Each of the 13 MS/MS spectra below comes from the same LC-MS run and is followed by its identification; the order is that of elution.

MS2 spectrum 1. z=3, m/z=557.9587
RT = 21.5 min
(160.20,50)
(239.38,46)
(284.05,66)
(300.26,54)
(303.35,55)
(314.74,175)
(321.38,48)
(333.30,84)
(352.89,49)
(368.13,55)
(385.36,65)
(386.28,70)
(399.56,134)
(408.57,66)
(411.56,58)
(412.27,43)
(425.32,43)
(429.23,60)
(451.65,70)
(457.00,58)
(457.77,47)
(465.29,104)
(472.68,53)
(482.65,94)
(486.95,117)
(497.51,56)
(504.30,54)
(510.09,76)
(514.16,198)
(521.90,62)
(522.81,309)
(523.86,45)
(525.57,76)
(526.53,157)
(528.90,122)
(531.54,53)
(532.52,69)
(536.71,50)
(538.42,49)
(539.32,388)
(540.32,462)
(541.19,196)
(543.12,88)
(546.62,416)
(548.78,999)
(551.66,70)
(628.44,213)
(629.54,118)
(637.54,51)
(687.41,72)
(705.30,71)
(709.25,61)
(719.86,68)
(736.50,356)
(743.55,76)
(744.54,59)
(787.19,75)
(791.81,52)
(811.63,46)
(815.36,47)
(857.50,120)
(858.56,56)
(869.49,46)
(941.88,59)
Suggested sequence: VTDKTAAQNDPDVVAK
ID confidence: secure
Competing matches: n/a
Peak annotations: y6 at 628.44; y6++ at 314.74; y7 at 743.55; y8 at 857.50; y8++ at 429.23; y10++ at 528.90; y14++ at 736.50; y15++ at 787.19; b7 at 687.41; b8 at 815.36; b9++ at 465.29; b10++ at 522.81; y8 M+1 at 858.56

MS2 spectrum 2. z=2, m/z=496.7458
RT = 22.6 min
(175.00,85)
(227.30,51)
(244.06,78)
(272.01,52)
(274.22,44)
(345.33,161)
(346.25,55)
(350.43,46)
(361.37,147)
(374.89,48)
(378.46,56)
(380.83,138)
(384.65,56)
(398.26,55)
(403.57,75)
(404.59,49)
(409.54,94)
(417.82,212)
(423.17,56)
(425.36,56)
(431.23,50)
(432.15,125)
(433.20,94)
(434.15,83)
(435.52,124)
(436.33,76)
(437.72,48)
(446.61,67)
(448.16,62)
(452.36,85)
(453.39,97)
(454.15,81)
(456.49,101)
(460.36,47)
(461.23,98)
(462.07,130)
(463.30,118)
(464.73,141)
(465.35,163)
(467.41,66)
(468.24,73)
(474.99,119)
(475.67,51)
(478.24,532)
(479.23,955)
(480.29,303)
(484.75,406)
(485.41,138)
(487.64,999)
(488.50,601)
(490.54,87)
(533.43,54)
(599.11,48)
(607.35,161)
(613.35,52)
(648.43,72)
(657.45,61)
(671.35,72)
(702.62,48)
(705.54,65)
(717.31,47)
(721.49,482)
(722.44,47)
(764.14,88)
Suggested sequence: TGINM(ox)DAVR
ID confidence: secure
Competing matches: n/a
Peak annotations: y1 at 175.00; y2 at 274.22; y3 at 345.33; y4 at 460.36; y5 at 607.35; y6 at 721.49; y6++ at 361.37; y7++ at 417.82; b5 at 533.43; b6 at 648.43; precursor-H2O++ at 487.64; y6 M+1 at 722.44

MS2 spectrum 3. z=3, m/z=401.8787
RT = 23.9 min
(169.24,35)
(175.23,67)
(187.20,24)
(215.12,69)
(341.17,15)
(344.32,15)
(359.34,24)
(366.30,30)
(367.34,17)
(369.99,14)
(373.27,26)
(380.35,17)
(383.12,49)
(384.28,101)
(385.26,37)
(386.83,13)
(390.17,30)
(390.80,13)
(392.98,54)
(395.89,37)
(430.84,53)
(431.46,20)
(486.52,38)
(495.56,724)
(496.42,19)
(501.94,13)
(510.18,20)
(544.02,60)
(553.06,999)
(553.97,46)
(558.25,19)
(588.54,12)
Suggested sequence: VDEDRTEIVK
ID confidence: secure
Competing matches: n/a
Peak annotations: y3 at 359.34; y6++ at 373.27; y7++ at 430.84; y8++ at 495.56; y9++ at 553.06; b2 at 215.12; a2 at 187.20

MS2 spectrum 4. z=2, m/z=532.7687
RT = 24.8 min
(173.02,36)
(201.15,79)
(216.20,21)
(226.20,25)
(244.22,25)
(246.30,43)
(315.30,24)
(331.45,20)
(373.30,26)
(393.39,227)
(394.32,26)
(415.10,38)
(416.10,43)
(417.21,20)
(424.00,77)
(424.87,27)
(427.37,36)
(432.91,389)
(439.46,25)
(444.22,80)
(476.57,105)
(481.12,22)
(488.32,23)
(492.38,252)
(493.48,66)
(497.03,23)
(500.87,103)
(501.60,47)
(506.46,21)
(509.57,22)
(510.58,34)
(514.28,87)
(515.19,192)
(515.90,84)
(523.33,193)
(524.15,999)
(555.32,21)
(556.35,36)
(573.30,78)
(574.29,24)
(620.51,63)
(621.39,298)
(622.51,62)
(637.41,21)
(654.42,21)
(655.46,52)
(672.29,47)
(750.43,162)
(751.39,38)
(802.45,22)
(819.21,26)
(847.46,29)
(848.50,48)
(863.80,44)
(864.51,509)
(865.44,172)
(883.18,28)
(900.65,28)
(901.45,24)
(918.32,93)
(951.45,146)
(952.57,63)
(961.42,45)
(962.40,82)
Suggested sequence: LSNEEVM(ox)VK
ID confidence: secure
Competing matches: n/a
Peak annotations: y2 at 246.30; y3 at 393.39; y4 at 492.38; y5 at 621.39; y6 at 750.43; y7 at 864.51; y7++ at 432.91; y8 at 951.45; y8++ at 476.57; b2 at 201.15; b3 at 315.30; b4 at 444.22; b5 at 573.30; b6 at 672.29; y7-NH3 at 847.46; b5-H2O at 555.32; b5-NH3 at 556.35; b6-H2O at 654.42; b7-NH3 at 802.45; precursor-H2O++ at 524.15; y3 M+1 at 394.32; y4 M+1 at 493.48; b5 M+1 at 574.29; y5 M+1 at 622.51; y6 M+1 at 751.39; y7 M+1 at 865.44; y8 M+1 at 952.57

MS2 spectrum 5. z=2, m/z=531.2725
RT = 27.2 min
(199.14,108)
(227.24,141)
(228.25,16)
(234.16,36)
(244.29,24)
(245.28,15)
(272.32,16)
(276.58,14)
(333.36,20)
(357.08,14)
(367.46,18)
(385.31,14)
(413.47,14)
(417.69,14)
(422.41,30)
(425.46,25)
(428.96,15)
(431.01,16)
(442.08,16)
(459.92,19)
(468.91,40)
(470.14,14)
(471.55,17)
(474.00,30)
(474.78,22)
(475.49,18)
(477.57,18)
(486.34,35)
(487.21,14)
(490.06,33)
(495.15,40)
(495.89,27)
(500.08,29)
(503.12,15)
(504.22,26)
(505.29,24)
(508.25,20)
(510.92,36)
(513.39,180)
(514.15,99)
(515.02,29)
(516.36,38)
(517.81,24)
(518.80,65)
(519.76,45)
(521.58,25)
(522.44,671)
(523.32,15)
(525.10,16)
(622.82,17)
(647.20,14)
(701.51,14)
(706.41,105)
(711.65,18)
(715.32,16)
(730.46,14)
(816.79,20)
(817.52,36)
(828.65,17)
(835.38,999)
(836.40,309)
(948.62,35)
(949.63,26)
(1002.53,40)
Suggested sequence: IIEDEEVSK
ID confidence: probable
Competing matches: n/a
Peak annotations: y2 at 234.16; y6 at 706.41; y7 at 835.38; y8 at 948.62; b2 at 227.24; y7-H2O at 817.52; a2 at 199.14; precursor-H2O++ at 522.44; y7 M+1 at 836.40; y8 M+1 at 949.63

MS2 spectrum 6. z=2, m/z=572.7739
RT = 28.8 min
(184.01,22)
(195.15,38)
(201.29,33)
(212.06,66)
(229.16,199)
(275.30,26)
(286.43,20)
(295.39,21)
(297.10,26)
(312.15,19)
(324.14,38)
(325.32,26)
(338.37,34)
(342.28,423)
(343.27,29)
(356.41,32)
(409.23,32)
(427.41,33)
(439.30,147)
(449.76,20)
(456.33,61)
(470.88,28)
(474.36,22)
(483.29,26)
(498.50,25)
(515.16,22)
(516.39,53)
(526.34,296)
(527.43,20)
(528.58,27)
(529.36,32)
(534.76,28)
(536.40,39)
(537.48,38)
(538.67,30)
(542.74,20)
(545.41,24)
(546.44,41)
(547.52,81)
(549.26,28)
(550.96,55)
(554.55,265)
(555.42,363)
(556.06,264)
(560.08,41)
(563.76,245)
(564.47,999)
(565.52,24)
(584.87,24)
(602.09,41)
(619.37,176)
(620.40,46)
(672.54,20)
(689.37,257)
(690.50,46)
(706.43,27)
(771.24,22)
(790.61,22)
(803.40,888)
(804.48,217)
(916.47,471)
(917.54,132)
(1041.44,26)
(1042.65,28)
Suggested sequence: NNINYSTYR
ID confidence: secure
Competing matches: n/a
Peak annotations: y2 at 338.37; y3 at 439.30; y4 at 526.34; y5 at 689.37; y6 at 803.40; y7 at 916.47; b2 at 229.16; b3 at 342.28; b4 at 456.33; b5 at 619.37; b6 at 706.43; b2-NH3 at 212.06; b3-H2O at 324.14; precursor-H2O++ at 563.76; y4 M+1 at 527.43; b5 M+1 at 620.40; y5 M+1 at 690.50; y6 M+1 at 804.48; y7 M+1 at 917.54

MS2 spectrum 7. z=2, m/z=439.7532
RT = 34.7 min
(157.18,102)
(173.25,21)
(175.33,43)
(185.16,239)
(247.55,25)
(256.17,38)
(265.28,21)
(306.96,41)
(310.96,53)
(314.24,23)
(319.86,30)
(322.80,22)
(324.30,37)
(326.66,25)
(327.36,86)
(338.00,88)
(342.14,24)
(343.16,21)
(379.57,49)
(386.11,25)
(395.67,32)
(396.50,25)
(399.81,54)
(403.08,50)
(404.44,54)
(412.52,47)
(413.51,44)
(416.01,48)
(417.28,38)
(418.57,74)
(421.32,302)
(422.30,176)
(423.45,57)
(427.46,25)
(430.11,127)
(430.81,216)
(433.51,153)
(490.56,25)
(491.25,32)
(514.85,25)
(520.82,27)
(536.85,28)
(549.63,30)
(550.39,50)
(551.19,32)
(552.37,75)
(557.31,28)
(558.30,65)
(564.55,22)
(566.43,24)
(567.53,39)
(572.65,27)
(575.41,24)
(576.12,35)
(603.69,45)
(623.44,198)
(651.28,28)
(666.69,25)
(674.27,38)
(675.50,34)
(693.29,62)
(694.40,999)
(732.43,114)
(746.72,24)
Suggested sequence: ALAAIYEK
ID confidence: secure
Competing matches: n/a
Peak annotations: y4 at 552.37; y5 at 623.44; y6 at 694.40; b2 at 185.16; b3 at 256.17; b4 at 327.36; b7 at 732.43; y3-H2O at 421.32; a2 at 157.18; precursor-H2O++ at 430.81

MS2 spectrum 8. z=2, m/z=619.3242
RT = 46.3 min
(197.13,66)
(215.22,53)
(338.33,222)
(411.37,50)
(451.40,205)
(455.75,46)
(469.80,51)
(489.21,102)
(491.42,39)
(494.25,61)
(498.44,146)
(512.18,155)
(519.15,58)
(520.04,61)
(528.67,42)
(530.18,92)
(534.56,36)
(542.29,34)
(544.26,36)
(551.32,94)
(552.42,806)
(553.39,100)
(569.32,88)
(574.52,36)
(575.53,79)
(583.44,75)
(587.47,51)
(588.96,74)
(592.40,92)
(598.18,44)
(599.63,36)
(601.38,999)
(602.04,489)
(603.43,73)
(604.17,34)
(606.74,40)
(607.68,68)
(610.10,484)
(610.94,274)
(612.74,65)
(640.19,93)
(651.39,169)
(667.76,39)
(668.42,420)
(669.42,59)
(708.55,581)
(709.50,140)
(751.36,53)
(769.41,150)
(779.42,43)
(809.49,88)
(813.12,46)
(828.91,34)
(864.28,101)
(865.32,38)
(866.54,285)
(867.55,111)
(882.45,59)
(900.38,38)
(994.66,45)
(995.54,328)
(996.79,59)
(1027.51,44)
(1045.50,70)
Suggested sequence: EIEGTGVTLYR
ID confidence: secure
Competing matches: n/a
Peak annotations: y2 at 338.33; y3 at 451.40; y4 at 552.42; y5 at 651.39; y6 at 708.55; y7 at 809.49; y8 at 866.54; y9 at 995.54; y9++ at 498.44; b5 at 530.18; b6 at 587.47; b4-H2O at 411.37; b5-H2O at 512.18; b6-H2O at 569.32; b7-H2O at 668.42; b8-H2O at 769.41; b9-H2O at 882.45; b10-H2O at 1045.50; a2 at 215.22; precursor-H2O++ at 610.10; y4 M+1 at 553.39; b7-H2O M+1 at 669.42; y6 M+1 at 709.50; y8 M+1 at 867.55

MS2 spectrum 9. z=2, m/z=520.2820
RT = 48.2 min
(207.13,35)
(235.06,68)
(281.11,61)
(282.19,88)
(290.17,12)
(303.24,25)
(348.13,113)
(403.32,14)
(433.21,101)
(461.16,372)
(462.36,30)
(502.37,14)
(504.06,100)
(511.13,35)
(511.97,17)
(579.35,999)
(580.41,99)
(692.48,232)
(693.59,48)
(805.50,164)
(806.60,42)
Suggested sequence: AYLIPYGSR
ID confidence: probable
Competing matches: n/a
Peak annotations: y5 at 579.35; y6 at 692.48; y7 at 805.50; b2 at 235.06; b3 at 348.13; b4 at 461.16; y5-H2O++ at 281.11; a2 at 207.13; a4 at 433.21; precursor-H2O++ at 511.13; b4 M+1 at 462.36; y5 M+1 at 580.41; y6 M+1 at 693.59; y7 M+1 at 806.60

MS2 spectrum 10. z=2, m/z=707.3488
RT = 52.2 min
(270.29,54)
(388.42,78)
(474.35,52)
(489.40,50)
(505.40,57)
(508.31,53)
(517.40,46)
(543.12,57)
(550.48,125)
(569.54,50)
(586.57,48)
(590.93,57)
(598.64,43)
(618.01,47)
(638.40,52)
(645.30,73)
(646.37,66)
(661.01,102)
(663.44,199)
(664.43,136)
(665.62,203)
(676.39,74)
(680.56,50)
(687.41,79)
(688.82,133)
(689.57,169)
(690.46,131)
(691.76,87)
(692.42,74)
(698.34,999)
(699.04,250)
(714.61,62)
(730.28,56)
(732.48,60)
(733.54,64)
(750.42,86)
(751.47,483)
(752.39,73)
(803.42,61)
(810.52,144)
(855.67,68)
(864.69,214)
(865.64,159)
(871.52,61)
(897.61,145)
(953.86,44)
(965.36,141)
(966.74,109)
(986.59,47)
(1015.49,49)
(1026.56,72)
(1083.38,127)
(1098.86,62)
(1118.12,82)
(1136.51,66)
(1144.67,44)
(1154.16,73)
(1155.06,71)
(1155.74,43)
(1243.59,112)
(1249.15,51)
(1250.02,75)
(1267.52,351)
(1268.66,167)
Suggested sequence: GLDYTLSM(ox)EGALK
ID confidence: secure
Competing matches: n/a
Peak annotations: y4 at 388.42; y5 at 517.40; y7 at 751.47; y8 at 864.69; y9 at 965.36; y11 at 1243.59; b5 at 550.48; b6 at 663.44; b7 at 750.42; b8 at 897.61; b9 at 1026.56; b10 at 1083.38; b12 at 1267.52; y7-H2O at 733.54; b6-H2O at 645.30; b7-H2O at 732.48; b11-H2O at 1136.51; precursor-H2O++ at 698.34; y7 M+1 at 752.39; b12 M+1 at 1268.66

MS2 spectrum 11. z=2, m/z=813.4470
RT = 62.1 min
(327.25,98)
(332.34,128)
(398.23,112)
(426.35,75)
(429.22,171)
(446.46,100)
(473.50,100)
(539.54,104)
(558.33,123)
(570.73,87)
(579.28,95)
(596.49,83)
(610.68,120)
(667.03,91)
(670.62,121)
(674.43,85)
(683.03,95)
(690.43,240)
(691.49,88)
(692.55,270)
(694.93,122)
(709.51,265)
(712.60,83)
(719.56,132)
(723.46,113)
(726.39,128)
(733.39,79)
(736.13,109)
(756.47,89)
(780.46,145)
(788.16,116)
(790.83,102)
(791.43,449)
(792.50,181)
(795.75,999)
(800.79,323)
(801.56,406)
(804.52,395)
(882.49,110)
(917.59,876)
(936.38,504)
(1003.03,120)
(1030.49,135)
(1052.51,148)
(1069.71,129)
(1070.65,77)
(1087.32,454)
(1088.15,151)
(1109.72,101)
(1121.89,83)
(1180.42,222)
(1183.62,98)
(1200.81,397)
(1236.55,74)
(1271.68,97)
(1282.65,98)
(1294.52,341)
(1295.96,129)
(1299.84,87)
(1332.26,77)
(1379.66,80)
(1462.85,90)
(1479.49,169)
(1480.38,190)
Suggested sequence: NVIVLGLVQDENGQK
ID confidence: secure
Competing matches: n/a
Peak annotations: y3 at 332.34; y6 at 690.43; y8 at 917.59; y9 at 1030.49; y10 at 1087.32; y11 at 1200.81; y12 at 1299.84; y14++ at 756.47; b3 at 327.25; b4 at 426.35; b6 at 596.49; b7 at 709.51; b9 at 936.38; b11 at 1180.42; b12 at 1294.52; b14 at 1479.49; y12-NH3 at 1282.65; b6-NH3 at 579.28; b8-NH3 at 791.43; a4 at 398.23; precursor-H2O++ at 804.52; y6 M+1 at 691.49; b8-NH3 M+1 at 792.50; y10 M+1 at 1088.15; b14 M+1 at 1480.38

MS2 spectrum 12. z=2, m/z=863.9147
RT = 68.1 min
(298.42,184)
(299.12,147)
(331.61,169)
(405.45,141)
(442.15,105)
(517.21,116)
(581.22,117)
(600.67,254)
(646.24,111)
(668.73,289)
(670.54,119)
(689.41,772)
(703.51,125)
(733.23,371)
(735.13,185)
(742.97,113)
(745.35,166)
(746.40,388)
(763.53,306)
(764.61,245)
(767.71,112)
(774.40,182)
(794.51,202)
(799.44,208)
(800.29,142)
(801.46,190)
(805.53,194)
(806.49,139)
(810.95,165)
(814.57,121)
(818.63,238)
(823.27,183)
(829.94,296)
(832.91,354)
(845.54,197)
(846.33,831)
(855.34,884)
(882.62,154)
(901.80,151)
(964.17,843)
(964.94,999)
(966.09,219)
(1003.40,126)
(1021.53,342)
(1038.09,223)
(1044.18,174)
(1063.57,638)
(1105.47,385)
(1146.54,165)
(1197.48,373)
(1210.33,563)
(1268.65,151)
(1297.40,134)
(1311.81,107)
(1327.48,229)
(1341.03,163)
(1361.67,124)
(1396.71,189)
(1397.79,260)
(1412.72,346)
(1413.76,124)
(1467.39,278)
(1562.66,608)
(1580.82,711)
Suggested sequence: NEADSFVFQTEQALK
ID confidence: secure
Competing matches: n/a
Peak annotations: y6 at 689.41; y8 at 964.17; y9 at 1063.57; y10 at 1210.33; y12 at 1412.72; b5 at 517.21; b7 at 763.53; b11 at 1268.65; b12 at 1396.71; b14 at 1580.82; y7-H2O at 799.44; b6-H2O at 646.24; b7-H2O at 745.35; b14-H2O at 1562.66; precursor-H2O++ at 855.34; y12 M+1 at 1413.76

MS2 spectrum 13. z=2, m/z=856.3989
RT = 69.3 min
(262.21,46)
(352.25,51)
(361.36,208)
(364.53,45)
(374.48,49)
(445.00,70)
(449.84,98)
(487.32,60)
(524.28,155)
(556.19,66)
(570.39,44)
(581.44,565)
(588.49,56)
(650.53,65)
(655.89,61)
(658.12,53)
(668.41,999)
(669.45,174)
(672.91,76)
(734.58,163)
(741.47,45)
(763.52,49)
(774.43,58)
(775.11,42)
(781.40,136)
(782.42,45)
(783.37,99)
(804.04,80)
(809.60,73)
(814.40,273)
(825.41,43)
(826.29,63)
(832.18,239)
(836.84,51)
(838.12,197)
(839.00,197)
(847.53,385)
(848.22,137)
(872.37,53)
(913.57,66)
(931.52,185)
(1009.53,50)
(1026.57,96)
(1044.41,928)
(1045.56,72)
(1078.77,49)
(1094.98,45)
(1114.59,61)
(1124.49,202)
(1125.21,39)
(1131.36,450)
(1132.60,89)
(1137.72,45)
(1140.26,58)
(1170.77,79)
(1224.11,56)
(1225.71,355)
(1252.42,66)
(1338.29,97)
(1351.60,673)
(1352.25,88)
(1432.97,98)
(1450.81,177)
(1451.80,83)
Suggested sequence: DEELTDEVISGYVDK
ID confidence: secure
Competing matches: n/a
Peak annotations: y2 at 262.21; y3 at 361.36; y4 at 524.28; y5 at 581.44; y6 at 668.41; y7 at 781.40; y9 at 1009.53; y10 at 1124.49; y11 at 1225.71; y13++ at 734.58; b4 at 487.32; b5 at 588.49; b7 at 832.18; b8 at 931.52; b9 at 1044.41; b10 at 1131.36; b12 at 1351.60; b13 at 1450.81; y7-H2O at 763.52; b5-H2O at 570.39; b7-H2O at 814.40; b8-H2O at 913.57; b9-H2O at 1026.57; precursor-H2O++ at 847.53; precursor-NH3++ at 848.22; y6 M+1 at 669.45; y7 M+1 at 782.42; b9 M+1 at 1045.56; b13 M+1 at 1451.80

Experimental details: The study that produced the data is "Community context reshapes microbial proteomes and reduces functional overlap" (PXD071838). Cleavage enzyme: trypsin. The method of fragmentation was CID. Fragment tolerance: 0.5 m/z.